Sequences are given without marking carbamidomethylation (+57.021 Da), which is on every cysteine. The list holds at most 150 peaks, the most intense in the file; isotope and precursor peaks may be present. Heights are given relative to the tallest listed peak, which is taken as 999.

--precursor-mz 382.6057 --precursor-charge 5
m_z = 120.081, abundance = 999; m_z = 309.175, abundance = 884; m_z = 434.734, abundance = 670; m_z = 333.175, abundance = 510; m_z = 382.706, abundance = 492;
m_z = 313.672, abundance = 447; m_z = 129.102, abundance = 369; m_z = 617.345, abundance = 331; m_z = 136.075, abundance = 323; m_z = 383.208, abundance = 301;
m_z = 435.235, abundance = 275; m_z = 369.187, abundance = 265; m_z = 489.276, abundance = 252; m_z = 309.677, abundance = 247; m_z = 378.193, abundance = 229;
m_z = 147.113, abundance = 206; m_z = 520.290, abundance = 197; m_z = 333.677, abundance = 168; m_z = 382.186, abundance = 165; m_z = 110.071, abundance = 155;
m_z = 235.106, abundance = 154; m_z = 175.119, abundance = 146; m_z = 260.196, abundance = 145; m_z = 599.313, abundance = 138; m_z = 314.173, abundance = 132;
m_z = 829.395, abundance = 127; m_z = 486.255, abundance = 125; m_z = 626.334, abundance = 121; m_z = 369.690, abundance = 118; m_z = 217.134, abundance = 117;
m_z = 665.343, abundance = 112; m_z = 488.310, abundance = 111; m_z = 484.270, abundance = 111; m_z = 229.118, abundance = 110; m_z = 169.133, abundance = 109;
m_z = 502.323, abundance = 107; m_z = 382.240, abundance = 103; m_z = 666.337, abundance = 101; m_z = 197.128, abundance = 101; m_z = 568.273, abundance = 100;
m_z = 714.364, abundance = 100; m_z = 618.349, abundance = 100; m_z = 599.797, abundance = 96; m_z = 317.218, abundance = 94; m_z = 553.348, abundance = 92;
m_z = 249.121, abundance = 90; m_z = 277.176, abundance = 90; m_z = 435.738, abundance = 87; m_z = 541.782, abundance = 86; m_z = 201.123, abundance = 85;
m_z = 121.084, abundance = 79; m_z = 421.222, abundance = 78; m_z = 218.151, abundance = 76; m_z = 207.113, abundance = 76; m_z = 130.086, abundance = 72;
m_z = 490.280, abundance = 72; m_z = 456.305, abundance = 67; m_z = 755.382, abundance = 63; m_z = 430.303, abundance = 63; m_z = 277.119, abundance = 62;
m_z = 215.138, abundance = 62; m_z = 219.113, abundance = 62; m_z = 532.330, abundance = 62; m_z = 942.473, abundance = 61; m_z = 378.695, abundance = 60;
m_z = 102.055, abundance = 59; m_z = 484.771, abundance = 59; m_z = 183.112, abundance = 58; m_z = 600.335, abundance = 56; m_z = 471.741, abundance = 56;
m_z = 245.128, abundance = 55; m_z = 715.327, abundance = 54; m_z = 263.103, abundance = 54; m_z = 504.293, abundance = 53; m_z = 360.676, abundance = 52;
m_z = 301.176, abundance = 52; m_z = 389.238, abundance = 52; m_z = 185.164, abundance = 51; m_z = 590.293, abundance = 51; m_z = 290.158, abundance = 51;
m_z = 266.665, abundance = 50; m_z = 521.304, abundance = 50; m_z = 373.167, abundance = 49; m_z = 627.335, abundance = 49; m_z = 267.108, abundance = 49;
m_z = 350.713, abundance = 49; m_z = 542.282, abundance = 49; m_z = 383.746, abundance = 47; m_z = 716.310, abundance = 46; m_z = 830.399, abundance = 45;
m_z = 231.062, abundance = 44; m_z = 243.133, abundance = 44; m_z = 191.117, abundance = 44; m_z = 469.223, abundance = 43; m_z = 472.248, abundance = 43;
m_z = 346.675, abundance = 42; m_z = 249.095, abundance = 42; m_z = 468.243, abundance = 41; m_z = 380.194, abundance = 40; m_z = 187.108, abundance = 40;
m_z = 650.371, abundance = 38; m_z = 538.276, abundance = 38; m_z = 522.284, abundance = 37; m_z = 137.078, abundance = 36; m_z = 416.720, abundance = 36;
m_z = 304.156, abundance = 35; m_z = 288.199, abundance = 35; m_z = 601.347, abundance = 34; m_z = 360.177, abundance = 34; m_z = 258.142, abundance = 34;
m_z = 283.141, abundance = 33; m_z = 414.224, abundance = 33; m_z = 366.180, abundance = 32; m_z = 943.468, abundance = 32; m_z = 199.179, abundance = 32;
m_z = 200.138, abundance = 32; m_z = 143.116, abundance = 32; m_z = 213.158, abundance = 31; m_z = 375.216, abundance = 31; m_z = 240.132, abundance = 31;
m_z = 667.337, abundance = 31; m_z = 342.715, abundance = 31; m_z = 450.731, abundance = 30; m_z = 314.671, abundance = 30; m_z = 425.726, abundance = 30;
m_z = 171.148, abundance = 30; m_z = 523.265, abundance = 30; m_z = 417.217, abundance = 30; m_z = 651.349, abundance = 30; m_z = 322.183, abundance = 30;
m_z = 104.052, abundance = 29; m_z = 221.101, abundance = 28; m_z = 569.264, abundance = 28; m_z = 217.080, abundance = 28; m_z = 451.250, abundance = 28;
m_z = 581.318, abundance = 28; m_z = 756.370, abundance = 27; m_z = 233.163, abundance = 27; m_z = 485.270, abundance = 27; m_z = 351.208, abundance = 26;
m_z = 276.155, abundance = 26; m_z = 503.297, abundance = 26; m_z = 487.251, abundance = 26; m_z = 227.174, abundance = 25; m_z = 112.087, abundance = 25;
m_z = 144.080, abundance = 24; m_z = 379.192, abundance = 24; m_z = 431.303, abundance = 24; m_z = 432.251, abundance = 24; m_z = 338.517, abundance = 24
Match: LDEKIIDDVLEHGKER
Probability: 99%
Modified residues: none
Chemical formula: C82H137N23O29
Monoisotopic mass: 1907.9953 Da
Matched intensity: 30%
Neutral mass: 1907.992 Da
Identified fragments: {"102.055": "imm(E)", "110.071": "imm(H)", "112.087": "imm(R-NH3)", "175.119": "y1", "201.123": "a2", "229.118": "b2", "290.158": "y7³⁺", "313.672": "y5²⁺", "314.173": "y5²⁺ M+1", "369.187": "y6-H2O²⁺", "369.690": "y6-H2O²⁺ M+1", "378.193": "y6²⁺", "378.695": "y6²⁺ M+1", "380.194": "LEH internal", "414.224": "b7²⁺", "425.726": "y7-H2O²⁺", "432.251": "y3", "434.734": "y7²⁺", "435.235": "y7²⁺ M+1", "435.738": "y7²⁺ M+2", "468.243": "b4-H2O", "469.223": "b4-NH3", "471.741": "b8²⁺", "484.270": "y8²⁺", "484.771": "y8²⁺ M+1", "485.270": "y8²⁺ M+2", "486.255": "b4", "489.276": "y4", "490.280": "y4 M+1", "541.782": "y9²⁺", "542.282": "y9²⁺ M+1", "590.293": "y10-H2O²⁺", "599.313": "y15³⁺", "626.334": "y5", "627.335": "y5 M+1", "755.382": "y6", "942.473": "b8", "943.468": "b8 M+1"}

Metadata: enzyme=trypsin. Note that the data were acquired on Orbitrap Exploris 480 with HCD fragmentation.